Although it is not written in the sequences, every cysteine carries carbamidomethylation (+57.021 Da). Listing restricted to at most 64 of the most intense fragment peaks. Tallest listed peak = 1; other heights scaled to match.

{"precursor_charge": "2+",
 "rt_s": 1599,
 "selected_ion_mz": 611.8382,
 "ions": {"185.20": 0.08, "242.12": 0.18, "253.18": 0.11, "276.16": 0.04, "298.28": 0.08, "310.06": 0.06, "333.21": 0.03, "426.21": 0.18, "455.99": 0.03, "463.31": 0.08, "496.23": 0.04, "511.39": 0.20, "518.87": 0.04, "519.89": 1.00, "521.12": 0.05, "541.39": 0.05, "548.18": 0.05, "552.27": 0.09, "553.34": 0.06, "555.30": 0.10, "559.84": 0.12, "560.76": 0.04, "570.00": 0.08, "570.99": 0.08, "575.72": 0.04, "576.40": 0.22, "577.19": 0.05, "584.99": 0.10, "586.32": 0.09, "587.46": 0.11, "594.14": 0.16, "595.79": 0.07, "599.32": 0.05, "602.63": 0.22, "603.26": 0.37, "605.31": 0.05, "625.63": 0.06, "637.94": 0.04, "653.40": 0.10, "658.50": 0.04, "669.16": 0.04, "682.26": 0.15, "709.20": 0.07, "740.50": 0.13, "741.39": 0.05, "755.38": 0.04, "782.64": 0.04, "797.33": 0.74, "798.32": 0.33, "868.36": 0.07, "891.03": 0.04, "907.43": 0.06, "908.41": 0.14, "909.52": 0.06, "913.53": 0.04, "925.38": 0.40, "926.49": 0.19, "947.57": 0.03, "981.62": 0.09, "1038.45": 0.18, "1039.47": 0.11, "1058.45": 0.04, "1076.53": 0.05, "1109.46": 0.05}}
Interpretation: IALQGSTEIYK
Chance of being right: 0.99
Mass error: +1.1 ppm | Share of listed intensity explained: 61% | Cleavages seen: 9 of 10 | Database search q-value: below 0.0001 | Observed mass: 1221.662 Da
Interpreted peaks:
ion	m/z
y9^2+	519.89
y7	797.33
y8	925.38
precursor-H2O^2+	603.26
y7 isotope	798.32
y8 isotope	926.49
y9	1038.45
b4	426.21
y8-NH3	908.41
y6	740.50
y9 isotope	1039.47
y10^2+	555.30
y5	653.40
y4	552.27
b2	185.20
b3	298.28
y8^2+	463.31
y8-NH3 isotope	909.52
y8-H2O	907.43
y2	310.06
y6 isotope	741.39
y10	1109.46
b10	1076.53
b9	913.53
b10-H2O	1058.45

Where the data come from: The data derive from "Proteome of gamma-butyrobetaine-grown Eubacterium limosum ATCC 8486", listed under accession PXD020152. Material from Eubacterium limosum was analysed. Recorded for this sample: strain: ATCC 8486; genome: CP019962.1; material: cells; treatment: gamma-butyrobetaine as growth substrate; dose: 50 mM; medium: defined anaerobic low salt medium. Protease: trypsin. The instrument in this experiment was Orbitrap Fusion. Fragment tolerance: 0.5 m/z.